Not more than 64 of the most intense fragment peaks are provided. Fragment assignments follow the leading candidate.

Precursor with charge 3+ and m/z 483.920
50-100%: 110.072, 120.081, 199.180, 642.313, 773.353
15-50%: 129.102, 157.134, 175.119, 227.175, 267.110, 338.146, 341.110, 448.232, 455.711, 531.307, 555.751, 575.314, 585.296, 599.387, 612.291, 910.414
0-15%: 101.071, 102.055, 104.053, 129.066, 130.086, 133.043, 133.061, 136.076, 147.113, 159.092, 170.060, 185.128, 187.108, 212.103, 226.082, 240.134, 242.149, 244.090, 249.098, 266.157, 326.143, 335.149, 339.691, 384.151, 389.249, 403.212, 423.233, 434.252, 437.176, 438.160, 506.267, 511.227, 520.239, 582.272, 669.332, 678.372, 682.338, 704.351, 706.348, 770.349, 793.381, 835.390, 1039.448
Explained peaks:
102.055,imm. E
104.053,imm. M
110.072,imm. H
133.043,imm. C(cam)
157.134,internal-LA-28
175.119,y1
185.128,internal-LA
199.180,a2
227.175,b2
249.098,internal-EH-18
267.110,internal-EH
335.149,y2
338.146,internal-AEH
448.232,y3
455.711,y7^2
511.227,y8-18^2
555.751,y9^2
585.296,y4
612.291,y10^2
642.313,y5
773.353,y6
910.414,y7
1039.448,y8
Potential peptides: {"LLLAEHMGHLC[Carbamidomethyl]R": 0.99}
Modified residues: carbamidomethylation on C11 | Explained intensity: 55% | Bond coverage: 10 of 11 | Precursor neutral mass: 1448.738 Da

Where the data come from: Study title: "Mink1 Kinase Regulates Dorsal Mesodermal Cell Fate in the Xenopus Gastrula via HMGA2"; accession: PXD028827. The sample derives from Xenopus tropicalis. Recorded for this sample: material: whole embryo lysate, soluble fraction; genotype: wild type; treatment: uninjected control; time: stage 12. Instrument: LTQ Orbitrap Elite.